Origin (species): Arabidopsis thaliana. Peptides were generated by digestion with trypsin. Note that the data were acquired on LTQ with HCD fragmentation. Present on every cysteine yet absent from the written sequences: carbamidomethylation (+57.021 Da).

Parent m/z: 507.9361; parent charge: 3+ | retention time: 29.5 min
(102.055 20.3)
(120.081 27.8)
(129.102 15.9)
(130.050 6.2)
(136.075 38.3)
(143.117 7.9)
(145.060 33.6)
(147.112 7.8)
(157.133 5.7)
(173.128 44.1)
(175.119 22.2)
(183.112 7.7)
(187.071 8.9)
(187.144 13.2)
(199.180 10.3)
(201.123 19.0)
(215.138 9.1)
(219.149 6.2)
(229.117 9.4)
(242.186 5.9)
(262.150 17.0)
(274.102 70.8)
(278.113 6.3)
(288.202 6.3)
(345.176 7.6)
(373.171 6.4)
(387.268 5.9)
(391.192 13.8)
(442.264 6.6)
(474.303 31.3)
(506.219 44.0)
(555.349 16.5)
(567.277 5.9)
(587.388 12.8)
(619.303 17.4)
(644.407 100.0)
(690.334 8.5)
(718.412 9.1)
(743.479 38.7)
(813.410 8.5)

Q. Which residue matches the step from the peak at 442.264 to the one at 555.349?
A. Spacing 113.085 -> leucine or isoleucine (L/I), residue mass 113.084.

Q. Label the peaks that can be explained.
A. y1 = 175.119 | y2 = 262.150 | y3 = 391.192 | y4 = 506.219 | y5 = 619.303 | y6 = 690.334 | b4 = 442.264 | b5 = 555.349 | b6 = 718.412 | b2-NH3 = 183.112 | immonium E = 102.055 | immonium Y = 136.075

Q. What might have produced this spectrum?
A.
- KAELLYNAIDESR | 99%
Probable second peptide in the scan: SGEVGLSVLR, charge 2, m/z 508.79; its peaks: b2 = 145.060 | b3 = 274.102 | y2 = 288.202 | b4 = 373.171 | y3 = 387.268 | y4 = 474.303 | y5 = 587.388 | y6 = 644.407 | y7 = 743.479